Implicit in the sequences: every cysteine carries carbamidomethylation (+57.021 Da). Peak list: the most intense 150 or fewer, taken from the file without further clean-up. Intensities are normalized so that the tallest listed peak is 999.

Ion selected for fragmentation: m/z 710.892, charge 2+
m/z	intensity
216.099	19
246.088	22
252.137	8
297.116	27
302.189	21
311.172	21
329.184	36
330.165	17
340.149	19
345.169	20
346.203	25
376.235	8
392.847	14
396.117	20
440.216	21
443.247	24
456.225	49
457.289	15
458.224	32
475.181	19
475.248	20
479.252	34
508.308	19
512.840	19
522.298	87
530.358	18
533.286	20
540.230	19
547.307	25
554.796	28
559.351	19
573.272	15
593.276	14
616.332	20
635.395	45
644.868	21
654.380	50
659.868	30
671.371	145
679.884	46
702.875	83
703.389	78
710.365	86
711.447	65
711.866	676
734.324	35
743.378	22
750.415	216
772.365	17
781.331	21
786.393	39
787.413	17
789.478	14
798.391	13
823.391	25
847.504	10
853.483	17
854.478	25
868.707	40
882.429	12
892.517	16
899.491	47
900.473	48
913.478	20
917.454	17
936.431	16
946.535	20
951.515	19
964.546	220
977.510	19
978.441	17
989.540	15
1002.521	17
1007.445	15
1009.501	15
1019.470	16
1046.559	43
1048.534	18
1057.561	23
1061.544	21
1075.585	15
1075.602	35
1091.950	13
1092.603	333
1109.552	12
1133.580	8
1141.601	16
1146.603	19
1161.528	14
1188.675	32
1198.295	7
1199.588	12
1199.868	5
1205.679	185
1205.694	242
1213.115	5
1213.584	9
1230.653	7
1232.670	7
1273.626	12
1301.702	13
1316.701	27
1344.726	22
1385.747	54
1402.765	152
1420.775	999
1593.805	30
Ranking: {"NTLQK[+86.0368]DIFSIR": 0.90}
Modified residues: hydroxyisobutyrylation on K5
Backbone bonds with an ion: 8 of 10
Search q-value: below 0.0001
Protein: Immunity-related GTPase family M protein 3 (Igtp, Q9DCE9)
Organism: Mus musculus
Order taken from the database: N1-T2, I10-R11
Peaks accounted for:
* 1420.775 = p
* 1092.603 = y8
* 1205.694 = y9
* 964.546 = y7
* 750.415 = y6
* 671.371 = b5
* 522.298 = y4
* 899.491 = b7
* 635.395 = y5
* 1046.559 = b8
* 786.393 = b6
* 329.184 = b3
* 458.224 = QK[+86.0368]D internal
* 1188.675 = y9-NH3
* 443.247 = K[+86.0368]DI internal
* 440.216 = b4-NH3
* 644.868 = y10-H2O^2
* 311.172 = b3-H2O
* 946.535 = y7-H2O
* 216.099 = b2
* 1075.585 = y8-NH3
* 1133.580 = b9

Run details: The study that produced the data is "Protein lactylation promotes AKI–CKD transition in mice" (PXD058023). Derived from Mus musculus. The sample: material: kidney. Peptides were produced with trypsin as the protease. What were the spectra measured on? timsTOF Pro. Charge deconvolution was applied to those fragments whose charge was readable.